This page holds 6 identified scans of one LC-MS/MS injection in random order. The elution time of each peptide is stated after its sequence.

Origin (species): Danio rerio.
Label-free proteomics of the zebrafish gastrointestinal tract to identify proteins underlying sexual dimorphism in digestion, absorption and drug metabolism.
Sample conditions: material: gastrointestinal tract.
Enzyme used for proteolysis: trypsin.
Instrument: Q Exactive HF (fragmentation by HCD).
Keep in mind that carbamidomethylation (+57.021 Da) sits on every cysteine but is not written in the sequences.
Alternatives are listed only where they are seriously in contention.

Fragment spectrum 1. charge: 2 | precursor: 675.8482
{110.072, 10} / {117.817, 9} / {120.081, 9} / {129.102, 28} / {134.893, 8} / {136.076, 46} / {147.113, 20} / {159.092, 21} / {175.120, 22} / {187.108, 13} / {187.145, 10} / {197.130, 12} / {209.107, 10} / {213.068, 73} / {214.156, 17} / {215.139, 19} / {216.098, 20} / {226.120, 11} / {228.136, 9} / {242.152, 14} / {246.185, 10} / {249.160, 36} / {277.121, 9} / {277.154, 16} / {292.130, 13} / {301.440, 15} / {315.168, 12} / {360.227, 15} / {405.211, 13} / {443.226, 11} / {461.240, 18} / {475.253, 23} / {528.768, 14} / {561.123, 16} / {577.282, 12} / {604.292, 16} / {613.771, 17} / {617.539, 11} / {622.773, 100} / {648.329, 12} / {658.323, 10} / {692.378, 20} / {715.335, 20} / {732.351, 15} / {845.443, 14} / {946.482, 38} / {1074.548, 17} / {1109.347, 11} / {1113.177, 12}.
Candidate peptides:
1. LYQTIQEN[+0.9840]NVK: 0.90
2. LYQTIQENN[+0.9840]VK: 0.05
Localization is not certain.
Peak annotations (first sequence):
{110.072, 10} (?) / {117.817, 9} (?) / {120.081, 9} (?) / {129.102, 28} (y1-18) / {134.893, 8} (?) / {136.076, 46} (imm. Y) / {147.113, 20} (y1) / {159.092, 21} (?) / {175.120, 22} (?) / {187.108, 13} (?) / {187.145, 10} (?) / {197.130, 12} (?) / {209.107, 10} (?) / {213.068, 73} (?) / {214.156, 17} (?) / {215.139, 19} (?) / {216.098, 20} (?) / {226.120, 11} (?) / {228.136, 9} (?) / {242.152, 14} (?) / {246.185, 10} (y2) / {249.160, 36} (a2) / {277.121, 9} (?) / {277.154, 16} (b2) / {292.130, 13} (?) / {301.440, 15} (?) / {315.168, 12} (?) / {360.227, 15} (y3) / {405.211, 13} (b3) / {443.226, 11} (?) / {461.240, 18} (?) / {475.253, 23} (y4) / {528.768, 14} (y9-18^2) / {561.123, 16} (?) / {577.282, 12} (?) / {604.292, 16} (y5) / {613.771, 17} (?) / {617.539, 11} (?) / {622.773, 100} (?) / {648.329, 12} (?) / {658.323, 10} (?) / {692.378, 20} (?) / {715.335, 20} (y6-17) / {732.351, 15} (y6) / {845.443, 14} (y7) / {946.482, 38} (y8) / {1074.548, 17} (y9) / {1109.347, 11} (?) / {1113.177, 12} (?).
RT: 20.8 min

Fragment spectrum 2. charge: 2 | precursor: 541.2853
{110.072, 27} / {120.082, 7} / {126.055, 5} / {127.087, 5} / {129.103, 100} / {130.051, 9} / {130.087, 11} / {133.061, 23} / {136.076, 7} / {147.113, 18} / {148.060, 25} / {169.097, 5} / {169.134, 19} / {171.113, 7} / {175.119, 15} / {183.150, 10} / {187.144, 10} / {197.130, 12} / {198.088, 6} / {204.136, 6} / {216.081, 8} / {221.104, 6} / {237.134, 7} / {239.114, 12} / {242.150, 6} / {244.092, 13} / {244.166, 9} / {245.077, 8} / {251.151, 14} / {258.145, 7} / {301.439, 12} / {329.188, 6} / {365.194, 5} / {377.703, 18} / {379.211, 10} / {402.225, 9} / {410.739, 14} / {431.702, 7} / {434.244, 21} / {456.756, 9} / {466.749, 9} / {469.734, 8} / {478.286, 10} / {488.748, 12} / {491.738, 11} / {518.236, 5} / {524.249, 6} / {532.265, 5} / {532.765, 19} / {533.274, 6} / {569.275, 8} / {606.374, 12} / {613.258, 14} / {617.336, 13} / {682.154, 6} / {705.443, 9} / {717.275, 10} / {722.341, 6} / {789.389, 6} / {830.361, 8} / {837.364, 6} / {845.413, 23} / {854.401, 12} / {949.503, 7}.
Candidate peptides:
1. KVIQHVDEN: 0.99
Peak annotations:
{110.072, 27} (imm. H) / {120.082, 7} (?) / {126.055, 5} (?) / {127.087, 5} (?) / {129.103, 100} (?) / {130.051, 9} (?) / {130.087, 11} (?) / {133.061, 23} (y1) / {136.076, 7} (?) / {147.113, 18} (?) / {148.060, 25} (?) / {169.097, 5} (?) / {169.134, 19} (?) / {171.113, 7} (?) / {175.119, 15} (?) / {183.150, 10} (?) / {187.144, 10} (?) / {197.130, 12} (?) / {198.088, 6} (?) / {204.136, 6} (?) / {216.081, 8} (?) / {221.104, 6} (?) / {237.134, 7} (?) / {239.114, 12} (?) / {242.150, 6} (?) / {244.092, 13} (y2-18) / {244.166, 9} (?) / {245.077, 8} (y2-17) / {251.151, 14} (?) / {258.145, 7} (?) / {301.439, 12} (?) / {329.188, 6} (?) / {365.194, 5} (QHV internal) / {377.703, 18} (?) / {379.211, 10} (IQH internal) / {402.225, 9} (b7-17^2) / {410.739, 14} (b7^2) / {431.702, 7} (?) / {434.244, 21} (?) / {456.756, 9} (?) / {466.749, 9} (b8-17^2) / {469.734, 8} (?) / {478.286, 10} (?) / {488.748, 12} (?) / {491.738, 11} (?) / {518.236, 5} (?) / {524.249, 6} (?) / {532.265, 5} (?) / {532.765, 19} (?) / {533.274, 6} (?) / {569.275, 8} (?) / {606.374, 12} (b5) / {613.258, 14} (y5) / {617.336, 13} (?) / {682.154, 6} (?) / {705.443, 9} (b6) / {717.275, 10} (?) / {722.341, 6} (?) / {789.389, 6} (?) / {830.361, 8} (?) / {837.364, 6} (?) / {845.413, 23} (?) / {854.401, 12} (y7) / {949.503, 7} (b8).
RT: 7.5 min

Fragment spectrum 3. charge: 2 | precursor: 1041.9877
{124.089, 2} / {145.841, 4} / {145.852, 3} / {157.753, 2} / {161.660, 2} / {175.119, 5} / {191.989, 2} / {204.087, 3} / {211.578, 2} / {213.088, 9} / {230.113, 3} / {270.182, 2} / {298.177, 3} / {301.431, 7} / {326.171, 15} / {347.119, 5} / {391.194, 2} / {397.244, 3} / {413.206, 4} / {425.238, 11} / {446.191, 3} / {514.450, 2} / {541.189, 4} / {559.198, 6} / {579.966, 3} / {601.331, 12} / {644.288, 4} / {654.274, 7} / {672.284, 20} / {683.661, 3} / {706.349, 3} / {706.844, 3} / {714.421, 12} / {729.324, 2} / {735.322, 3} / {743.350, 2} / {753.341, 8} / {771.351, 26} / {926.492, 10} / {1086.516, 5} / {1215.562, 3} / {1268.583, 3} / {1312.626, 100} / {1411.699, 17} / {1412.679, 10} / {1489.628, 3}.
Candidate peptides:
1. SGSDPDIVPECPDIPLTDR: 0.99
Peak annotations:
{124.089, 2} (?) / {145.841, 4} (?) / {145.852, 3} (?) / {157.753, 2} (?) / {161.660, 2} (?) / {175.119, 5} (y1) / {191.989, 2} (?) / {204.087, 3} (?) / {211.578, 2} (?) / {213.088, 9} (DP internal) / {230.113, 3} (?) / {270.182, 2} (?) / {298.177, 3} (?) / {301.431, 7} (?) / {326.171, 15} (PDI internal) / {347.119, 5} (b4) / {391.194, 2} (y3) / {397.244, 3} (?) / {413.206, 4} (?) / {425.238, 11} (PDIV internal) / {446.191, 3} (?) / {514.450, 2} (?) / {541.189, 4} (b6-18) / {559.198, 6} (b6) / {579.966, 3} (?) / {601.331, 12} (y5) / {644.288, 4} (a7) / {654.274, 7} (b7-18) / {672.284, 20} (b7) / {683.661, 3} (?) / {706.349, 3} (y12^2) / {706.844, 3} (y12^2 13C) / {714.421, 12} (y6) / {729.324, 2} (?) / {735.322, 3} (?) / {743.350, 2} (?) / {753.341, 8} (b8-18) / {771.351, 26} (b8) / {926.492, 10} (y8) / {1086.516, 5} (y9) / {1215.562, 3} (y10) / {1268.583, 3} (?) / {1312.626, 100} (y11) / {1411.699, 17} (y12) / {1412.679, 10} (?) / {1489.628, 3} (?).
RT: 63.1 min

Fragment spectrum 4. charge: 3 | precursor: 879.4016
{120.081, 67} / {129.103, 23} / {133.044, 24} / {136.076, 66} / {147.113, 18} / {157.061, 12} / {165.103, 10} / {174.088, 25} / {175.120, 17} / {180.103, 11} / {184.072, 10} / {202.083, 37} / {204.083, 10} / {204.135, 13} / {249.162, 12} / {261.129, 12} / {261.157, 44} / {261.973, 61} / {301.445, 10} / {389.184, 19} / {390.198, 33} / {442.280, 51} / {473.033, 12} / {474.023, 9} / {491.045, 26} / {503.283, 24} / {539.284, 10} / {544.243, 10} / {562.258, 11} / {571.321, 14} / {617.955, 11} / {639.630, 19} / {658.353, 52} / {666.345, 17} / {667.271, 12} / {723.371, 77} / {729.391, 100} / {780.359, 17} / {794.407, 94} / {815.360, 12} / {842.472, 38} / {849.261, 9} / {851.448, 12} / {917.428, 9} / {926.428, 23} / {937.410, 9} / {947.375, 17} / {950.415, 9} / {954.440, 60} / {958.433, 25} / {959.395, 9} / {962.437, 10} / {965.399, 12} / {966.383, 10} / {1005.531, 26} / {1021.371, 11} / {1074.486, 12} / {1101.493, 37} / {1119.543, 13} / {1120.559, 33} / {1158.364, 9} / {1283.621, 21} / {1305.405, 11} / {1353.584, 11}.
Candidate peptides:
1. LM[+15.9949]DSVN[+0.9840]GGSSPYQYDYIASEPLGR: 0.90
Peak annotations:
{120.081, 67} (?) / {129.103, 23} (?) / {133.044, 24} (?) / {136.076, 66} (imm. Y) / {147.113, 18} (?) / {157.061, 12} (?) / {165.103, 10} (?) / {174.088, 25} (?) / {175.120, 17} (y1) / {180.103, 11} (?) / {184.072, 10} (GGS-18 internal) / {202.083, 37} (GGS internal) / {204.083, 10} (?) / {204.135, 13} (?) / {249.162, 12} (?) / {261.129, 12} (b2) / {261.157, 44} (?) / {261.973, 61} (?) / {301.445, 10} (?) / {389.184, 19} (PYQ internal) / {390.198, 33} (?) / {442.280, 51} (y4) / {473.033, 12} (?) / {474.023, 9} (?) / {491.045, 26} (?) / {503.283, 24} (?) / {539.284, 10} (?) / {544.243, 10} (b5-18) / {562.258, 11} (b5) / {571.321, 14} (y5) / {617.955, 11} (?) / {639.630, 19} (?) / {658.353, 52} (y6) / {666.345, 17} (?) / {667.271, 12} (PYQYD internal) / {723.371, 77} (?) / {729.391, 100} (y7) / {780.359, 17} (?) / {794.407, 94} (?) / {815.360, 12} (?) / {842.472, 38} (y8) / {849.261, 9} (?) / {851.448, 12} (?) / {917.428, 9} (?) / {926.428, 23} (?) / {937.410, 9} (?) / {947.375, 17} (b10-18) / {950.415, 9} (?) / {954.440, 60} (?) / {958.433, 25} (?) / {959.395, 9} (?) / {962.437, 10} (?) / {965.399, 12} (b10) / {966.383, 10} (?) / {1005.531, 26} (y9) / {1021.371, 11} (?) / {1074.486, 12} (?) / {1101.493, 37} (?) / {1119.543, 13} (?) / {1120.559, 33} (y10) / {1158.364, 9} (?) / {1283.621, 21} (y11) / {1305.405, 11} (?) / {1353.584, 11} (b13).
RT: 69.1 min

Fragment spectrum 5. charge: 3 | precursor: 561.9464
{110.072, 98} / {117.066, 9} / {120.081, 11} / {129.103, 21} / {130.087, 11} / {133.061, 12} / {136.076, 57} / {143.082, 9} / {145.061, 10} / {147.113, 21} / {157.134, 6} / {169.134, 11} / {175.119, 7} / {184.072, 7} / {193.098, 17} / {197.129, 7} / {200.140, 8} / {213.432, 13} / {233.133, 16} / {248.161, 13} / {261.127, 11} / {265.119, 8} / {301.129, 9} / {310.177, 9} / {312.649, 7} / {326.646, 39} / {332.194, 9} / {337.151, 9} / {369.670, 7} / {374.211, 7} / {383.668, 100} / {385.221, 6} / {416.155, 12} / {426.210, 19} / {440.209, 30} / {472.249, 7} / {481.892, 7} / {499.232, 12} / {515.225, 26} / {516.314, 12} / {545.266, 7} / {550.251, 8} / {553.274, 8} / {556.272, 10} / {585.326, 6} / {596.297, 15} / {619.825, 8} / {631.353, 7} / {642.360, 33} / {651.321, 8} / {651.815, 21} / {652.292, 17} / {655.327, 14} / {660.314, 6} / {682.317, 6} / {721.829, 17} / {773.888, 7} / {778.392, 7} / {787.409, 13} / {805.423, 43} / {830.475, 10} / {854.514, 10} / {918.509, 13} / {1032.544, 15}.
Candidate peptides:
1. HYDVHNLYGLSHTK: 0.99
Peak annotations:
{110.072, 98} (imm. H) / {117.066, 9} (?) / {120.081, 11} (?) / {129.103, 21} (y1-18) / {130.087, 11} (y1-17) / {133.061, 12} (?) / {136.076, 57} (imm. Y) / {143.082, 9} (?) / {145.061, 10} (?) / {147.113, 21} (y1) / {157.134, 6} (?) / {169.134, 11} (?) / {175.119, 7} (?) / {184.072, 7} (?) / {193.098, 17} (?) / {197.129, 7} (?) / {200.140, 8} (?) / {213.432, 13} (?) / {233.133, 16} (?) / {248.161, 13} (y2) / {261.127, 11} (?) / {265.119, 8} (?) / {301.129, 9} (b2) / {310.177, 9} (?) / {312.649, 7} (?) / {326.646, 39} (b5^2) / {332.194, 9} (?) / {337.151, 9} (?) / {369.670, 7} (?) / {374.211, 7} (?) / {383.668, 100} (b6^2) / {385.221, 6} (y3) / {416.155, 12} (b3) / {426.210, 19} (?) / {440.209, 30} (b7^2) / {472.249, 7} (y4) / {481.892, 7} (?) / {499.232, 12} (?) / {515.225, 26} (b4) / {516.314, 12} (?) / {545.266, 7} (?) / {550.251, 8} (b9^2) / {553.274, 8} (?) / {556.272, 10} (prec-17^3) / {585.326, 6} (?) / {596.297, 15} (?) / {619.825, 8} (?) / {631.353, 7} (?) / {642.360, 33} (y6) / {651.321, 8} (?) / {651.815, 21} (?) / {652.292, 17} (b5) / {655.327, 14} (?) / {660.314, 6} (?) / {682.317, 6} (?) / {721.829, 17} (?) / {773.888, 7} (y13^2) / {778.392, 7} (?) / {787.409, 13} (y7-18) / {805.423, 43} (y7) / {830.475, 10} (?) / {854.514, 10} (?) / {918.509, 13} (y8) / {1032.544, 15} (y9).
RT: 32.7 min

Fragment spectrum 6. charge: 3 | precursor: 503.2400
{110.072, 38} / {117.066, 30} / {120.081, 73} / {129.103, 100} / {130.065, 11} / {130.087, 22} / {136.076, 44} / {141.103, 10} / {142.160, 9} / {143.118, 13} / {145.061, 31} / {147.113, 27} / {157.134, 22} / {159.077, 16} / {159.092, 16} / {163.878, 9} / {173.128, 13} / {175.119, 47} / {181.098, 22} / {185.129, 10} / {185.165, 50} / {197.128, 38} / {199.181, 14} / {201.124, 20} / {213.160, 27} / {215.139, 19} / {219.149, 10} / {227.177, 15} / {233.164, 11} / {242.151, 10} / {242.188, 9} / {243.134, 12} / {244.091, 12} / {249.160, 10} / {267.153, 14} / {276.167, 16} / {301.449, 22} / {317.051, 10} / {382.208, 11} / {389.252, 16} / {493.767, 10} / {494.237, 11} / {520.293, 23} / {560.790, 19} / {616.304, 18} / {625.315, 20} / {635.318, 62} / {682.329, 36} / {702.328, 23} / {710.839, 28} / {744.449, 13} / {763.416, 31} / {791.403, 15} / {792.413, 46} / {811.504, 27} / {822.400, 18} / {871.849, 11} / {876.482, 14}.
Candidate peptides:
1. SGNEN[+0.9840]ELKDMITR: 0.95
Peak annotations:
{110.072, 38} (?) / {117.066, 30} (a2) / {120.081, 73} (?) / {129.103, 100} (?) / {130.065, 11} (?) / {130.087, 22} (?) / {136.076, 44} (?) / {141.103, 10} (?) / {142.160, 9} (?) / {143.118, 13} (?) / {145.061, 31} (b2) / {147.113, 27} (?) / {157.134, 22} (?) / {159.077, 16} (?) / {159.092, 16} (?) / {163.878, 9} (?) / {173.128, 13} (?) / {175.119, 47} (y1) / {181.098, 22} (?) / {185.129, 10} (?) / {185.165, 50} (?) / {197.128, 38} (?) / {199.181, 14} (?) / {201.124, 20} (?) / {213.160, 27} (?) / {215.139, 19} (?) / {219.149, 10} (?) / {227.177, 15} (?) / {233.164, 11} (?) / {242.151, 10} (?) / {242.188, 9} (?) / {243.134, 12} (?) / {244.091, 12} (?) / {249.160, 10} (?) / {267.153, 14} (?) / {276.167, 16} (y2) / {301.449, 22} (?) / {317.051, 10} (?) / {382.208, 11} (y6^2) / {389.252, 16} (y3) / {493.767, 10} (?) / {494.237, 11} (?) / {520.293, 23} (y4) / {560.790, 19} (y9^2) / {616.304, 18} (y10-18^2) / {625.315, 20} (y10^2) / {635.318, 62} (y5) / {682.329, 36} (y11^2) / {702.328, 23} (y12-17^2) / {710.839, 28} (y12^2) / {744.449, 13} (?) / {763.416, 31} (y6) / {791.403, 15} (?) / {792.413, 46} (?) / {811.504, 27} (?) / {822.400, 18} (?) / {871.849, 11} (?) / {876.482, 14} (?).
RT: 43.2 min